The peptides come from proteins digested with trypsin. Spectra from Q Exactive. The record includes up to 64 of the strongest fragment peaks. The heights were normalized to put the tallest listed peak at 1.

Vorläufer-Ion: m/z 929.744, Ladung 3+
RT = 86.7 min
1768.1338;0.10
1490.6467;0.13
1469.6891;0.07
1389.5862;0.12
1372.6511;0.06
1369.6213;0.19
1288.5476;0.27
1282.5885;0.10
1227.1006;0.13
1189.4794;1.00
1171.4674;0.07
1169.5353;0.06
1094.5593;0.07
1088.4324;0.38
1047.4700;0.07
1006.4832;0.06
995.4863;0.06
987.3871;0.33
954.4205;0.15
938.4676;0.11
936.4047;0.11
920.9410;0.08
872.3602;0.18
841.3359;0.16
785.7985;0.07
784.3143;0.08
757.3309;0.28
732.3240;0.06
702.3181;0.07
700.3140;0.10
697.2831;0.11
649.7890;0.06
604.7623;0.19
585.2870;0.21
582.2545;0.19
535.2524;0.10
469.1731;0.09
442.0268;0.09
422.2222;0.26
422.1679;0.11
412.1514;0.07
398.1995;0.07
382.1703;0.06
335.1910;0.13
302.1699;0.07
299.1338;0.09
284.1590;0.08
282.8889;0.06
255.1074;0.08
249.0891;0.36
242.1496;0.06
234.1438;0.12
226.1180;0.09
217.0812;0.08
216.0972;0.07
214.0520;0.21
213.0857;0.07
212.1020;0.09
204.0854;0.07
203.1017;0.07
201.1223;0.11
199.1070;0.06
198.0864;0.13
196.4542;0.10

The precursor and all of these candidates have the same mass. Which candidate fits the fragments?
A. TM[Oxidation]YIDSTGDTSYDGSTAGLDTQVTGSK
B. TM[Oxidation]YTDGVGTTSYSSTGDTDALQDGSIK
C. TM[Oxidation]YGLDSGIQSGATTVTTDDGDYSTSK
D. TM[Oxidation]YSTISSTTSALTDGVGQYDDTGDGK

TM[Oxidation]YGLDSGIQSGATTVTTDDGDYSTSK, candidate C. Ion types: b and y; matched: 3 for A, 4 for B, 21 for C and 2 for D.

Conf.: secure, 99%
Marked peaks:
198.0864	int(QS-H2O)
201.1223	int(TV)
203.1017	y4-NH3++
216.0972	int(QS)
217.0812	int(TD)
234.1438	y2
242.1496	int(IQ)
249.0891	b2
284.1590	int(TTV-H2O)
302.1699	int(TTV)
335.1910	y3
412.1514	b3
422.2222	y4
469.1731	b4
582.2545	b5
585.2870	y5
697.2831	b6
700.3140	y6
757.3309	y7
784.3143	b7
841.3359	b8
872.3602	y8
936.4047	b9-H2O
954.4205	b9
987.3871	y9
1088.4324	y10
1171.4674	y11-H2O
1189.4794	y11
1288.5476	y12
1389.5862	y13
1490.6467	y14